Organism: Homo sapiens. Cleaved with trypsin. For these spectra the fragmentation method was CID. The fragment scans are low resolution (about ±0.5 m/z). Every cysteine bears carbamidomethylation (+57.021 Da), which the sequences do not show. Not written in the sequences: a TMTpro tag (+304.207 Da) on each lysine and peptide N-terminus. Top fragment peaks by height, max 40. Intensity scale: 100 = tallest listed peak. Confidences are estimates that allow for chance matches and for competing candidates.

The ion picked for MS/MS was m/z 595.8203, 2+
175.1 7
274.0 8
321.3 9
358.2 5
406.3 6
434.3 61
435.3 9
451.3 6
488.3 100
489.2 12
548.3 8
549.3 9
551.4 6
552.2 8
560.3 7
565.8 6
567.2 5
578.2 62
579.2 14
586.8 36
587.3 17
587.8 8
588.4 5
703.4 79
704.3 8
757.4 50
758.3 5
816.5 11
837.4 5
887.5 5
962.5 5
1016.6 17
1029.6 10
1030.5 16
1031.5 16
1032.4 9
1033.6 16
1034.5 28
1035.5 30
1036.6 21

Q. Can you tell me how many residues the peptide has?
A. Residue count: 8.

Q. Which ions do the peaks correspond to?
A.
ion	m/z
y1+ +R	175.1
y4+ +LAE	488.3
y7+ +PGD	757.4
b1+ +E	434.3
b3+ +PG	588.4
b4+ +D	703.4
b5+ +L	816.5
b6+ +A	887.5
b7+ +E	1016.6
y3-NH3+	358.2
a1+	406.3
a3+	560.3
prec-H2O++	586.8
b1+ 13C	435.3
y4+ 13C	489.2
b4+ 13C	704.3
y7+ 13C	758.3

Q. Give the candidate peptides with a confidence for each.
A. EPGDLAER
P(correct): 98%
Alternatives: none in contention

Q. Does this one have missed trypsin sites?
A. There are none.

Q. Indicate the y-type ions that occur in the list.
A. y1, y4 and y7.